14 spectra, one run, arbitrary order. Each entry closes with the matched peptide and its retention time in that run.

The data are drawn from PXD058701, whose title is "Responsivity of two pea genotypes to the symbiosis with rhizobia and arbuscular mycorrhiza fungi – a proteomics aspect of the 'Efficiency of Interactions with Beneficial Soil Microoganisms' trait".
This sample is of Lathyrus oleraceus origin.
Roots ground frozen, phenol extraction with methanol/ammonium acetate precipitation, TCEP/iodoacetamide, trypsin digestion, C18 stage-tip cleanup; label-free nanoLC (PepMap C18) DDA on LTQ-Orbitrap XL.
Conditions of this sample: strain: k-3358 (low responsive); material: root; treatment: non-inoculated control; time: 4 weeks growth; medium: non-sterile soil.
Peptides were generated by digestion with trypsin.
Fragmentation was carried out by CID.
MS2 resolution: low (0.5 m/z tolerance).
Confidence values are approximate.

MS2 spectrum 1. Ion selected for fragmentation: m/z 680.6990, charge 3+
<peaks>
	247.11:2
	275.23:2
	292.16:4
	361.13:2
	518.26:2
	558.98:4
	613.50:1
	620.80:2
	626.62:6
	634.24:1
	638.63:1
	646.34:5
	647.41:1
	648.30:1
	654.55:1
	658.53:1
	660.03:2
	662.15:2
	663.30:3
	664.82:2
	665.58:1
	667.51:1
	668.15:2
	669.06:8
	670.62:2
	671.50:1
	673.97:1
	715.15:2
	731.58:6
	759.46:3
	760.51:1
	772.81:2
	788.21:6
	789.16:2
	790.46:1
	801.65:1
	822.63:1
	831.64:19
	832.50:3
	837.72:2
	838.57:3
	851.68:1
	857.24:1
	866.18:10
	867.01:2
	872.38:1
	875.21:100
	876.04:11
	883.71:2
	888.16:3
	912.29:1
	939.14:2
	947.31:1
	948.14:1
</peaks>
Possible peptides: {"YKSSLDAFQQILKNEGAK": 0.99}
Annotation: {"292.16": "b2", "361.13": "b3-H2O", "646.34": "y6", "647.41": "y6 iso1", "731.58": "y13++", "759.46": "y7", "760.51": "y7 iso1", "788.21": "y14++", "831.64": "y15++", "866.18": "y16-H2O++", "875.21": "y16++"}
Eluted at 86.4 min

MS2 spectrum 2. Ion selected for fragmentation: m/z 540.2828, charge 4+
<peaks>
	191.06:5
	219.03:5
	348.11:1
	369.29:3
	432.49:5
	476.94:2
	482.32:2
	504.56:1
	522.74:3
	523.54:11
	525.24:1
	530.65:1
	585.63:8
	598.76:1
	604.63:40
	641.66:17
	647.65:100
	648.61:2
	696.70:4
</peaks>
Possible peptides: {"AFEGWGTDERTVITILGHR": 0.99}
Annotation: {"191.06": "a2", "219.03": "b2", "369.29": "y3", "432.49": "y11+++", "523.54": "y14+++", "585.63": "y15+++", "604.63": "y16+++", "641.66": "y17-H2O+++", "647.65": "y17+++ or y11++"}
Eluted at 96.5 min

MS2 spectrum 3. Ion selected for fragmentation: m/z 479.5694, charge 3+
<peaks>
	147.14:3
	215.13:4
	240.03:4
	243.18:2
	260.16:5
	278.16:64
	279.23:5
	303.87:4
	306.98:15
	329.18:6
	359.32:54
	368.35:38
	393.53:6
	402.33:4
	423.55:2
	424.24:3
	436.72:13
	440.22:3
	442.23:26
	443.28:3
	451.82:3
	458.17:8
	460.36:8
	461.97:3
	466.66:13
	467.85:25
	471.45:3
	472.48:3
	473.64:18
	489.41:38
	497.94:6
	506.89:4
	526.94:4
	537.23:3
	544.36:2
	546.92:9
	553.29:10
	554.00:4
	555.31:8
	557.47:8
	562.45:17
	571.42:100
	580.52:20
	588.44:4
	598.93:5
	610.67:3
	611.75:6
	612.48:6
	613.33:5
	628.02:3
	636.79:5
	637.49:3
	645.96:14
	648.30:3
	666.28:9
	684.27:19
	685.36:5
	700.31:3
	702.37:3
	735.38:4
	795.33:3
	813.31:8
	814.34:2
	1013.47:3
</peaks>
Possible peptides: {"ESKDLEEKAEMK": 0.99}
Annotation: {"147.14": "y1", "260.16": "y2-H2O", "278.16": "y2", "368.35": "y6++", "436.72": "y11+++", "442.23": "b4-H2O", "443.28": "b4-H2O iso1", "460.36": "b4 or y4-H2O", "473.64": "precursor-H2O+++", "489.41": "y8++", "546.92": "y9++", "555.31": "b5-H2O", "571.42": "b10-H2O++", "580.52": "b10++", "645.96": "b11++", "684.27": "b6-H2O", "685.36": "b6-H2O iso1", "702.37": "b6", "735.38": "y6"}
Eluted at 41.7 min

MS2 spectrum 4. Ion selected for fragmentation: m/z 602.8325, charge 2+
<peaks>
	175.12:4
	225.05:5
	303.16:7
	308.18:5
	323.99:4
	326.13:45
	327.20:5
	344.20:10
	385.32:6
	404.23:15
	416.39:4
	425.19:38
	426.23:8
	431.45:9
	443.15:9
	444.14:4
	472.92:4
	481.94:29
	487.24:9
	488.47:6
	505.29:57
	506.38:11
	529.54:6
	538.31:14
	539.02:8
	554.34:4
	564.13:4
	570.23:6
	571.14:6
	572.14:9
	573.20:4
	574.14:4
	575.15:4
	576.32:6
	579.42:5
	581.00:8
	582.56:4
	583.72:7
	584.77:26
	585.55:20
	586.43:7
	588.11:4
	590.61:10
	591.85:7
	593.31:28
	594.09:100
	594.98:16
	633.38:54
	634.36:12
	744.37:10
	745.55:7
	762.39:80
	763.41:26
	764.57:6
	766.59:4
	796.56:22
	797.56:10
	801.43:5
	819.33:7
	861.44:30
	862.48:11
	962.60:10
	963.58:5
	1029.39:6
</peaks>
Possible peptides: {"(ac)-SLTVEKTTAGR": 0.99}
Annotation: {"175.12": "y1", "225.05": "b2-H2O", "303.16": "y3", "326.13": "b3-H2O", "344.20": "b3", "404.23": "y4", "425.19": "b4-H2O", "426.23": "b4-H2O iso1", "431.45": "y8++", "443.15": "b4", "481.94": "y9++", "487.24": "y5-H2O or b9++", "505.29": "y5", "506.38": "y5 iso1", "538.31": "y10++", "554.34": "b5-H2O", "594.09": "precursor-H2O++", "633.38": "y6", "634.36": "y6 iso1", "744.37": "y7-H2O", "762.39": "y7", "763.41": "y7 iso1", "801.43": "b7", "861.44": "y8", "862.48": "y8 iso1", "962.60": "y9", "963.58": "y9 iso1"}
Eluted at 54.6 min

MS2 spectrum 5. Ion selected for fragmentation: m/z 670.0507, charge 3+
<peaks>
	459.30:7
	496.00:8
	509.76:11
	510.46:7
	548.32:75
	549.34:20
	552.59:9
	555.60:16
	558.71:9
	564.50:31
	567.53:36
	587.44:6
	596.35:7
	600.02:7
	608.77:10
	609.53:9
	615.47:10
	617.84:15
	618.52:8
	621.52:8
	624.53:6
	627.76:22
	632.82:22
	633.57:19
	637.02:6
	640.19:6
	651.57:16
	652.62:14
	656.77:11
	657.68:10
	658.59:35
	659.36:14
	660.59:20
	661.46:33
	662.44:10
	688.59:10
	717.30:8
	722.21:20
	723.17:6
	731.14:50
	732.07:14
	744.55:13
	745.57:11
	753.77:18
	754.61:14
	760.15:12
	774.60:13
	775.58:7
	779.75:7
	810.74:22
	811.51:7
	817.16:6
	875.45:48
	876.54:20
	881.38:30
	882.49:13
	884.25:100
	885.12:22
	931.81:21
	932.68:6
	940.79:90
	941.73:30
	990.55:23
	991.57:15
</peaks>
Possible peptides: {"KLFLLEHHDTIIPYLR": 0.99}
Annotation: {"496.00": "y8++", "509.76": "b8++", "548.32": "y4", "549.34": "y4 iso1", "564.50": "y9++", "567.53": "b9++", "587.44": "a5", "615.47": "b5", "617.84": "b10++", "632.82": "y10++", "661.46": "y5", "662.44": "y5 iso1", "731.14": "b12++", "744.55": "b6", "774.60": "y6", "775.58": "y6 iso1", "779.75": "b13++", "810.74": "y13++", "875.45": "y7", "876.54": "y7 iso1", "881.38": "b7", "882.49": "b7 iso1", "884.25": "y14++", "940.79": "y15++", "990.55": "y8", "991.57": "y8 iso1"}
Eluted at 89.1 min

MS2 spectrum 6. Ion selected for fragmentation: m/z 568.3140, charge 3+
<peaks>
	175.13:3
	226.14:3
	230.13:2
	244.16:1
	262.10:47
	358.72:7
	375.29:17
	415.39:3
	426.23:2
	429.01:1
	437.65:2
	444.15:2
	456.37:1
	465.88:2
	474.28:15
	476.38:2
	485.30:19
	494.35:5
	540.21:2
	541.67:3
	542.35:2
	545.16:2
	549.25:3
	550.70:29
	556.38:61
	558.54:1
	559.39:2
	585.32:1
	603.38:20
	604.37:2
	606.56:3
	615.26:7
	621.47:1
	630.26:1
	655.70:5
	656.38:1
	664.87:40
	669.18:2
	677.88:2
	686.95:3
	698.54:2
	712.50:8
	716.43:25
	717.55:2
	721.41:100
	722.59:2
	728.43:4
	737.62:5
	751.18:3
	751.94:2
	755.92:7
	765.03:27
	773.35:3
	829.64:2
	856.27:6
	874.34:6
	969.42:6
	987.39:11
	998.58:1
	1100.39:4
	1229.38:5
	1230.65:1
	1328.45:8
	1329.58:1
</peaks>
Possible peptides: {"NDTLTDLTIIEVLSR": 0.99}
Annotation: {"175.13": "y1", "230.13": "b2", "262.10": "y2", "358.72": "y6++", "375.29": "y3", "415.39": "y7++", "437.65": "b8++", "444.15": "b4", "474.28": "y4", "485.30": "b9-H2O++", "494.35": "b9++", "541.67": "b10-H2O++", "550.70": "b10++", "603.38": "y5", "604.37": "y5 iso1", "615.26": "b11++", "655.70": "b12-H2O++", "664.87": "b12++", "686.95": "y12++", "712.50": "b13-H2O++", "716.43": "y6", "717.55": "y6 iso1", "721.41": "b13++", "728.43": "y13-H2O++", "737.62": "y13++", "755.92": "b14-H2O++", "765.03": "b14++", "773.35": "b7", "829.64": "y7", "856.27": "b8-H2O", "874.34": "b8", "969.42": "b9-H2O", "987.39": "b9", "1100.39": "b10", "1229.38": "b11", "1328.45": "b12", "1329.58": "b12 iso1"}
Eluted at 119.4 min

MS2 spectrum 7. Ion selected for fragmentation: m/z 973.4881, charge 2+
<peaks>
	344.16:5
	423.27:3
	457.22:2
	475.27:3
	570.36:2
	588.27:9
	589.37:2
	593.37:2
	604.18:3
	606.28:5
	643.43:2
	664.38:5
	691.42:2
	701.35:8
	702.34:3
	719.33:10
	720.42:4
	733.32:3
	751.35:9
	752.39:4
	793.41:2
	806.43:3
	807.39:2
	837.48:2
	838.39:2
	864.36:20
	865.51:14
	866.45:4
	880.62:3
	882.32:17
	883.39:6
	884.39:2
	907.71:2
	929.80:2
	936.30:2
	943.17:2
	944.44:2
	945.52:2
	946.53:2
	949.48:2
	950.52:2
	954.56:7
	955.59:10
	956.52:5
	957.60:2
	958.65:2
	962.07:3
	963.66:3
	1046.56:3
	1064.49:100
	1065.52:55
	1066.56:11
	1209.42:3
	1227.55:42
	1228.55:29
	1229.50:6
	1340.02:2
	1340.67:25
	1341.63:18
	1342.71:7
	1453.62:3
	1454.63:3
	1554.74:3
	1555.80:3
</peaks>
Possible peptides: {"MPYTILYPSSEAGLTFR": 0.99}
Annotation: {"423.27": "y3", "588.27": "b5-H2O", "589.37": "b5-H2O iso1", "593.37": "y5", "606.28": "b5", "664.38": "y6", "701.35": "b6-H2O", "719.33": "b6", "720.42": "b6 iso1", "793.41": "y7", "864.36": "b7-H2O", "882.32": "b7", "883.39": "b7 iso1", "949.48": "y9-H2O", "1046.56": "y10-H2O", "1064.49": "y10", "1065.52": "y10 iso1", "1227.55": "y11", "1228.55": "y11 iso1", "1340.67": "y12", "1341.63": "y12 iso1", "1453.62": "y13", "1454.63": "y13 iso1", "1554.74": "y14", "1555.80": "y14 iso1"}
Eluted at 100.0 min

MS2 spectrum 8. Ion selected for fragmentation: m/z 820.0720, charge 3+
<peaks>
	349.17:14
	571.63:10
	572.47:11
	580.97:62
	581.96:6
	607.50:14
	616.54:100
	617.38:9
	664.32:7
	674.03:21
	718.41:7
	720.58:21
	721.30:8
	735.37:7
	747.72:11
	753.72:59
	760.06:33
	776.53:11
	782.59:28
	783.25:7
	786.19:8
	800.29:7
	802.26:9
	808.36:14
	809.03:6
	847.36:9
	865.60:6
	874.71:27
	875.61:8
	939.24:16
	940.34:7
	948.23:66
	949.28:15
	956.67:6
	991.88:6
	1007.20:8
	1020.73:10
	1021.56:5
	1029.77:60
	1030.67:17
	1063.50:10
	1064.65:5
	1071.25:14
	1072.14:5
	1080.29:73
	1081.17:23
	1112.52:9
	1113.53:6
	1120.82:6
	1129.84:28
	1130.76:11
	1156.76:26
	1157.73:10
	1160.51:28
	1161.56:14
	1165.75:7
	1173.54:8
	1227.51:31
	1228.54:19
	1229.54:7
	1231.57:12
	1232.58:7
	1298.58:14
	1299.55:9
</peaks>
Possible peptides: {"LSVTYFTKGDDAPSEEQLKSDK": 0.99}
Annotation: {"349.17": "y3", "580.97": "y10++", "607.50": "y11-H2O++", "616.54": "y11++", "674.03": "y12++", "718.41": "y6", "720.58": "y19+++", "753.72": "y20+++", "760.06": "y14++", "782.59": "y21+++", "847.36": "y7", "865.60": "y16-H2O++", "874.71": "y16++", "948.23": "y17++", "1029.77": "y18++", "1063.50": "y9", "1064.65": "y9 iso1", "1080.29": "y19++", "1112.52": "b10", "1113.53": "b10 iso1", "1129.84": "y20++", "1156.76": "b21++", "1160.51": "y10", "1161.56": "y10 iso1", "1227.51": "b11", "1228.54": "b11 iso1", "1231.57": "y11", "1232.58": "y11 iso1", "1298.58": "b12", "1299.55": "b12 iso1"}
Eluted at 70.1 min

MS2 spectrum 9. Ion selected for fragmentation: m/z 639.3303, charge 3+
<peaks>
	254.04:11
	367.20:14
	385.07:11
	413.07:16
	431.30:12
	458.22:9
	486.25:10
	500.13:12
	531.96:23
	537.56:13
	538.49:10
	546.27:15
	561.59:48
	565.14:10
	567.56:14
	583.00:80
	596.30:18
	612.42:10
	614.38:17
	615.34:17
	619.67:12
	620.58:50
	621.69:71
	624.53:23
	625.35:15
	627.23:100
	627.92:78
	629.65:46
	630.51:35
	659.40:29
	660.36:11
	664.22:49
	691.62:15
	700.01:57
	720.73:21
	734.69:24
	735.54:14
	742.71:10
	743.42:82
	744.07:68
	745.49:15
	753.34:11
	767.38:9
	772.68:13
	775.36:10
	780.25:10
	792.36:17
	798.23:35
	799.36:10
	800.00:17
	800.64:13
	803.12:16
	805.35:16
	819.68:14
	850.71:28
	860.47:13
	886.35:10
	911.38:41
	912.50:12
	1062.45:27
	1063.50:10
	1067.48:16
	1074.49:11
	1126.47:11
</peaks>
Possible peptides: {"ESTLSDPTKANLLDHFK": 0.99}
Annotation: {"431.30": "y3 or b4", "546.27": "y4", "567.56": "y15+++", "615.34": "b6-H2O", "620.58": "b12-H2O++", "629.65": "b12++", "659.40": "y5", "660.36": "y5 iso1", "700.01": "y12++", "743.42": "y13++ or b14++", "800.00": "y14++", "850.71": "y15++", "886.35": "y7"}
Eluted at 76.4 min

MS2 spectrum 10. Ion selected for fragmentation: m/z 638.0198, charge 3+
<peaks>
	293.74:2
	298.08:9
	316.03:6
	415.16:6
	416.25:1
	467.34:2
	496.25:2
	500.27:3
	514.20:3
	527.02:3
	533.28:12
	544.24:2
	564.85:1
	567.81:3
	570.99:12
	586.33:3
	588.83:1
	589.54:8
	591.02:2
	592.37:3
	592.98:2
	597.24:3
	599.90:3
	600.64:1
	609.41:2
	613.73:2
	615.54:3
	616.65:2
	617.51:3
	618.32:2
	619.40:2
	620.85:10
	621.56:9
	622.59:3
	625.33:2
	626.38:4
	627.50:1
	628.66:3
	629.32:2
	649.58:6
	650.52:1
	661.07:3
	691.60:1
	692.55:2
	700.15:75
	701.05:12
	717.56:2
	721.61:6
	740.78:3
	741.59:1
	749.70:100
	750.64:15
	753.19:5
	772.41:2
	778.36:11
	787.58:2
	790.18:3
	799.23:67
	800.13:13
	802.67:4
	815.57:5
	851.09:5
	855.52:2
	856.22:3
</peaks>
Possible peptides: {"DSIVVTGGPSWKVPTGRR": 0.99}
Annotation: {"298.08": "b3-H2O", "316.03": "b3", "415.16": "b4", "416.25": "b4 iso1", "514.20": "b5", "533.28": "y15+++", "570.99": "y16+++", "586.33": "y5", "592.37": "y10++", "620.85": "y11++", "649.58": "y12++", "700.15": "y13++", "749.70": "y14++", "799.23": "y15++", "855.52": "y16++"}
Eluted at 70.9 min

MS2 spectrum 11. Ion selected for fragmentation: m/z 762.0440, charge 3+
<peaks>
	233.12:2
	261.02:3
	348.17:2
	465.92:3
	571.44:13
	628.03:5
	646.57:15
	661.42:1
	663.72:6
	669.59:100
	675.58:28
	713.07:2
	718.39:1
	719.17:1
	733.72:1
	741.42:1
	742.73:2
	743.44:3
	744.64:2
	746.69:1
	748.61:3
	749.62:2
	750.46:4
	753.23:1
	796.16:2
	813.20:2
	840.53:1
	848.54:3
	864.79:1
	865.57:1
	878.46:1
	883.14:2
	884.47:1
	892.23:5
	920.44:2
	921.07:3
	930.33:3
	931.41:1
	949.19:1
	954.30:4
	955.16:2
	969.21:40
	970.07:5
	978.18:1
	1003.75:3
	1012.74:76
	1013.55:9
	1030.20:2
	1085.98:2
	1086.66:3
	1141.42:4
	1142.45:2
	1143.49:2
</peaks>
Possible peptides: {"IFSPGSAEAVALPNPGDYHWR": 0.99}
Annotation: {"261.02": "b2", "348.17": "b3", "465.92": "y7++", "571.44": "y9++", "628.03": "y10++", "646.57": "y18+++", "675.58": "y19+++", "713.07": "y12++", "748.61": "y13++", "848.54": "y15++", "892.23": "y16++", "920.44": "y17++", "930.33": "y7", "931.41": "y7 iso1", "969.21": "y18++", "1012.74": "y19++", "1141.42": "y9", "1142.45": "y9 iso1"}
Eluted at 91.4 min

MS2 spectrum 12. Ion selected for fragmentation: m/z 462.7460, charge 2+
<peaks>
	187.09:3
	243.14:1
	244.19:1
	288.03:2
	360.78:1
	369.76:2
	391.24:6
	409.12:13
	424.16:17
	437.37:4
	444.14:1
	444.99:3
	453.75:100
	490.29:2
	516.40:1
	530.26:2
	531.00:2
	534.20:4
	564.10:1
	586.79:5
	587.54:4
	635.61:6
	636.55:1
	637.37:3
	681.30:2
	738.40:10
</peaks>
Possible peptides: {"GETFVFPK": 0.99}
Annotation: {"187.09": "b2", "244.19": "y2", "369.76": "y6++", "391.24": "y3", "453.75": "precursor-H2O++", "490.29": "y4", "534.20": "b5", "637.37": "y5", "681.30": "b6", "738.40": "y6"}
Eluted at 76.0 min

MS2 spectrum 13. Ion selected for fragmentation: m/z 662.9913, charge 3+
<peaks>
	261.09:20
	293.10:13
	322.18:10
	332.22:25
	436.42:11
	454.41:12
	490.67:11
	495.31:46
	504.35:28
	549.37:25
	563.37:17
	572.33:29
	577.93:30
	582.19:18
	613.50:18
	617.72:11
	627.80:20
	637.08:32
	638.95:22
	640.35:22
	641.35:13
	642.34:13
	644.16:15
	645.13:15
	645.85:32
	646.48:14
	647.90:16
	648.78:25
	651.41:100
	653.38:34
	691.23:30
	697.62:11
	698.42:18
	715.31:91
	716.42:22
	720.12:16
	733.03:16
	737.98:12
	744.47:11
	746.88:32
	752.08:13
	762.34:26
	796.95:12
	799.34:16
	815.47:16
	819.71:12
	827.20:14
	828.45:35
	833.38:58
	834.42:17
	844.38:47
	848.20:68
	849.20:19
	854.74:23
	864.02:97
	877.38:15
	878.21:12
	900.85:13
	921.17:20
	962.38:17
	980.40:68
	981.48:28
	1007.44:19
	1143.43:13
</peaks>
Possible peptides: {"LFTSEIAAFYEGYYANK": 0.99}
Annotation: {"261.09": "y2 or b2", "332.22": "y3", "490.67": "b9++", "495.31": "y4", "504.35": "y8++", "563.37": "b10-H2O++", "572.33": "b10++", "577.93": "y9++", "613.50": "y10++", "637.08": "b11++", "648.78": "y11++", "691.23": "b6", "715.31": "y6", "716.42": "y6 iso1", "737.98": "b13-H2O++", "746.88": "b13++", "762.34": "b7", "828.45": "b14++", "833.38": "b8", "834.42": "b8 iso1", "844.38": "y7", "864.02": "y15++ or b15++", "921.17": "b16++", "980.40": "b9", "981.48": "b9 iso1", "1007.44": "y8", "1143.43": "b10"}
Eluted at 107.4 min

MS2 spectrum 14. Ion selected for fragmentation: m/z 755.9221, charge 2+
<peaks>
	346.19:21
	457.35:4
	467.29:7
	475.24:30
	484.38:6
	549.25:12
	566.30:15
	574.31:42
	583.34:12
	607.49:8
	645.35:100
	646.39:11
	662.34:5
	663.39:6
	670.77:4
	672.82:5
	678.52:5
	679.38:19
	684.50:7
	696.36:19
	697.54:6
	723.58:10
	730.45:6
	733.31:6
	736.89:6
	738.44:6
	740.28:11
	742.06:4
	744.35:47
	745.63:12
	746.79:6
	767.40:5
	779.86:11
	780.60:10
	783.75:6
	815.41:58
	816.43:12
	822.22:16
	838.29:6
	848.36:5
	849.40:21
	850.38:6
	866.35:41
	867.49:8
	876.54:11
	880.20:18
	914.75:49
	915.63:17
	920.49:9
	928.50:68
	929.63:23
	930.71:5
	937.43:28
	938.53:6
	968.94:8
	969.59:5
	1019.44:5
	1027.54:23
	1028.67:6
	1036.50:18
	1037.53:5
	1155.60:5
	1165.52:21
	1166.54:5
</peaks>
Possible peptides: {"AVANQVIAVAVEGGGR": 0.99}
Annotation: {"346.19": "y4", "467.29": "b5-NH3", "475.24": "y5", "566.30": "b6-NH3", "574.31": "y6", "583.34": "b6", "645.35": "y7", "646.39": "y7 iso1", "679.38": "b7-NH3", "696.36": "b7", "697.54": "b7 iso1", "744.35": "y8", "767.40": "b8", "815.41": "y9", "816.43": "y9 iso1", "849.40": "b9-NH3", "850.38": "b9-NH3 iso1", "866.35": "b9", "867.49": "b9 iso1", "920.49": "b10-NH3", "928.50": "y10", "929.63": "y10 iso1", "937.43": "b10", "938.53": "b10 iso1", "1027.54": "y11", "1028.67": "y11 iso1", "1036.50": "b11", "1037.53": "b11 iso1", "1155.60": "y12", "1165.52": "b12", "1166.54": "b12 iso1"}
Eluted at 83.0 min